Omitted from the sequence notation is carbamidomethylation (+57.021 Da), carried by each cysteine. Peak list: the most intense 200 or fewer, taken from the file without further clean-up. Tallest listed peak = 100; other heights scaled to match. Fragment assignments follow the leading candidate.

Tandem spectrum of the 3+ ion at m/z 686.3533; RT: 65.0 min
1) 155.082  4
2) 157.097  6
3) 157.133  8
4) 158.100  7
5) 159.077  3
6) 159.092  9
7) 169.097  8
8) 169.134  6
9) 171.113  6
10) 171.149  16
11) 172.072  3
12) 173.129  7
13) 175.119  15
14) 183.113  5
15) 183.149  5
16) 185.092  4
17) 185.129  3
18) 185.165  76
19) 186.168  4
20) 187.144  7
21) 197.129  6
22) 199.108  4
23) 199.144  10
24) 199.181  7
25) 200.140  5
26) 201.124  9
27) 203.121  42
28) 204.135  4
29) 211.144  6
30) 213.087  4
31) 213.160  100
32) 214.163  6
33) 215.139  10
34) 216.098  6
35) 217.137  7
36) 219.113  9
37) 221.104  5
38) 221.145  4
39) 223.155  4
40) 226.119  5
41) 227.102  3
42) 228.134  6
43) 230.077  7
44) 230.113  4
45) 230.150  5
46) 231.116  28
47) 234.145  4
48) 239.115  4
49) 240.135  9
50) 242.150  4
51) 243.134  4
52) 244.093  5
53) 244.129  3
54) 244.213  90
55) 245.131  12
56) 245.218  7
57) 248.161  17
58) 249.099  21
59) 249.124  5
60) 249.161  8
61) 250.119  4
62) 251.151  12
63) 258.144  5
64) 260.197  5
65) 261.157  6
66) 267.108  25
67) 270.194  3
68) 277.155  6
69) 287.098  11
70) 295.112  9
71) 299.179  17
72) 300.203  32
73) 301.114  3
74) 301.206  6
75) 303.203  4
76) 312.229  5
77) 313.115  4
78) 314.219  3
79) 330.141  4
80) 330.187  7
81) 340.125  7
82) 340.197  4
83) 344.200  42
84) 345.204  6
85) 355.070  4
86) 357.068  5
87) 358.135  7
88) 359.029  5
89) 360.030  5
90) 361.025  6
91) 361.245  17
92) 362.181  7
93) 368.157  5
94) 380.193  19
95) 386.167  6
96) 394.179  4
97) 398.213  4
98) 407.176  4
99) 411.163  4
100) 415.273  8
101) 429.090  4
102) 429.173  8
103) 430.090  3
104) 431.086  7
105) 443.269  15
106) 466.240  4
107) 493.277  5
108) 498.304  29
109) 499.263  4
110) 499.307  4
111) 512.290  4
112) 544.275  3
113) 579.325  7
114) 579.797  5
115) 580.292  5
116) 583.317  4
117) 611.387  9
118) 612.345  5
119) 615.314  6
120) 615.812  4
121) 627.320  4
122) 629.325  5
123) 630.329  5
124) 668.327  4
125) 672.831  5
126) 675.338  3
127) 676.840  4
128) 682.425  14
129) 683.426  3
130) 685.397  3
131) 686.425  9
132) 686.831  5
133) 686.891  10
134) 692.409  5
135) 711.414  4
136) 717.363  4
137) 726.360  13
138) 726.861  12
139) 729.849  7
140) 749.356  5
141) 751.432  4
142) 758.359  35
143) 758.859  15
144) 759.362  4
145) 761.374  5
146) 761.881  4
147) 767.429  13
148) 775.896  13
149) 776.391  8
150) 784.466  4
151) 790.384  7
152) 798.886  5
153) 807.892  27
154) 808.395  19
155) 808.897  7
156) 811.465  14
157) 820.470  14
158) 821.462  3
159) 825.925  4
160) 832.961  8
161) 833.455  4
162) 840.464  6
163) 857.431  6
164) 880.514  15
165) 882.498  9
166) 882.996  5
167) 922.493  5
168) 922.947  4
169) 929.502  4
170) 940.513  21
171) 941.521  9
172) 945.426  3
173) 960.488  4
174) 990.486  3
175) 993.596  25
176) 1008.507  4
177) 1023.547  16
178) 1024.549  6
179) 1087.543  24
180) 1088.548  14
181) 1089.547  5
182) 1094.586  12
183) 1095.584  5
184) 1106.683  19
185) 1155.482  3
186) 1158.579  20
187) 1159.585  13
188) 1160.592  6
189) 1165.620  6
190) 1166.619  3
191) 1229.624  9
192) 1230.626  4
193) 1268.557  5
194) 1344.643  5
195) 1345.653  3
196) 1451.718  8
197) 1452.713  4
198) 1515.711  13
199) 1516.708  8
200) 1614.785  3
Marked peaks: {"248.161": "y2", "361.245": "y3", "498.304": "y4", "611.387": "y5", "682.425": "y6", "811.465": "y7", "940.513": "y8", "1087.543": "y9", "544.275": "y9++", "1158.579": "y10", "579.797": "y10++", "1229.624": "y11", "615.314": "y11++", "1344.643": "y12", "672.831": "y12++", "729.849": "y14++", "1515.711": "y15", "758.359": "y15++", "1614.785": "y16", "807.892": "y16++", "857.431": "y17++", "922.947": "y18++", "213.160": "b2", "344.200": "b3", "443.269": "b4", "230.150": "y2-H2O", "922.493": "y8-H2O", "1023.547": "y9-CH4SO", "1094.586": "y10-CH4SO", "1165.620": "y11-CH4SO", "583.317": "y11-CH4SO++", "1451.718": "y15-CH4SO", "726.360": "y15-CH4SO++", "749.356": "y15-H2O++", "775.896": "y16-CH4SO++", "798.886": "y16-H2O++", "185.165": "a2", "415.273": "a4", "172.072": "internal GGG", "230.077": "internal GGD", "244.093": "internal GDA", "287.098": "internal GGGD", "301.114": "internal GGDA", "330.187": "internal MVV", "186.168": "a2 M+1", "214.163": "b2 M+1", "345.204": "b3 M+1", "499.307": "y4 M+1", "615.812": "y11++ M+1", "683.426": "y6 M+1", "726.861": "y15-CH4SO++ M+1", "758.859": "y15++ M+1", "759.362": "y15++ M+2", "776.391": "y16-CH4SO++ M+1", "808.395": "y16++ M+1", "808.897": "y16++ M+2", "941.521": "y8 M+1", "1024.549": "y9-CH4SO M+1", "1088.548": "y9 M+1", "1089.547": "y9 M+2", "1095.584": "y10-CH4SO M+1", "1159.585": "y10 M+1", "1160.592": "y10 M+2", "1166.619": "y11-CH4SO M+1", "1230.626": "y11 M+1", "1345.653": "y12 M+1", "1452.713": "y15-CH4SO M+1", "1516.708": "y15 M+1"}
Candidate peptides:
- VLMVVGGGDAAM[Oxidation]EEALHLTK (prob. 99%)
Mods: oxidation on M12; Elemental formula: C88H149N23O29S2; Theoretical neutral mass: 2056.0333 Da; Bond coverage: 16 of 19; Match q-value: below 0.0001; Organism: Entamoeba histolytica; Observed mass: 2056.038 Da; Residues whose order the peaks leave open: V1-L2, T19-K20

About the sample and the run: The sample was prepared from Entamoeba histolytica HM-1:IMSS. Conditions of this sample: strain: HM-1:IMSS; material: trophozoites; genotype: empty vector (pEhEx-HA mock); treatment: DSP crosslinking; medium: BIS medium; extract: anti-HA co-immunoprecipitation eluate. Enzyme used for proteolysis: trypsin. Measurements were performed with Orbitrap Fusion Lumos as the instrument.